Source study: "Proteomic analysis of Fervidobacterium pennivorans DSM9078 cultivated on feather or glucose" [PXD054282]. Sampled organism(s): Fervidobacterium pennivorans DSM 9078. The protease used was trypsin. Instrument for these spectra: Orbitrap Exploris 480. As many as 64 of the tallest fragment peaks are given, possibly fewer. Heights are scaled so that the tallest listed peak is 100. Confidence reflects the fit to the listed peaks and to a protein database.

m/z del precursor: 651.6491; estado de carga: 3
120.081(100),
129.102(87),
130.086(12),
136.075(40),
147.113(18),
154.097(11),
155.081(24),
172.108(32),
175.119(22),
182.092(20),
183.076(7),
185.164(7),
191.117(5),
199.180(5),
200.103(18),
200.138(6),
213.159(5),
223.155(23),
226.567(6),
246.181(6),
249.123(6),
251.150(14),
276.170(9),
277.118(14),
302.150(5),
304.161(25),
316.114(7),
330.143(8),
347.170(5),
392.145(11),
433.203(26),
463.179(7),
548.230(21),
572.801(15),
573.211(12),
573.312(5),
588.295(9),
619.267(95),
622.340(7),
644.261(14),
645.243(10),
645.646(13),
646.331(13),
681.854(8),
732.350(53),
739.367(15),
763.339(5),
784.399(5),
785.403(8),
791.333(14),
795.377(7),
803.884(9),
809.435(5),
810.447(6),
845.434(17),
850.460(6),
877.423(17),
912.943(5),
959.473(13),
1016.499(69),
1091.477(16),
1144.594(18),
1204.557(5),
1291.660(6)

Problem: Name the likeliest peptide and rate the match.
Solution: QAFEDAFKGNLIADEER
P(correct): 99%

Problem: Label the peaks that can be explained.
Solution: 120.081 = imm. F, 172.108 = a2, 175.119 = y1, 182.092 = b2-18, 183.076 = b2-17, 200.103 = b2, 249.123 = FE-28 internal, 276.170 = FK internal, 277.118 = FE internal, 304.161 = y2, 316.114 = EDA internal, 330.143 = b3-17, 347.170 = b3, 392.145 = FED internal, 433.203 = y3, 463.179 = AFED internal, 548.230 = y4, 572.801 = y10^2, 619.267 = y5, 644.261 = b6-18, 645.646 = precursor-18^3, 646.331 = y11^2, 681.854 = y12^2, 732.350 = y6, 739.367 = y13^2, 791.333 = b7-18, 795.377 = y14-17^2, 803.884 = y14^2, 845.434 = y7, 877.423 = y15^2, 912.943 = y16^2, 959.473 = y8, 1016.499 = y9, 1091.477 = b10-17, 1144.594 = y10, 1204.557 = b11-17, 1291.660 = y11

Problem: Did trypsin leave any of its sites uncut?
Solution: Cleavage did not occur after K8; the total is 1.

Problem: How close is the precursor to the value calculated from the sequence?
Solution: Calculated m/z 651.6498 implies an error of -1.1 ppm.

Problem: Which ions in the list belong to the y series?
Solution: y1, y2, y3, y4, y5, y6, y7, y8, y9, y10, y11, y12, y13, y14, y15 and y16.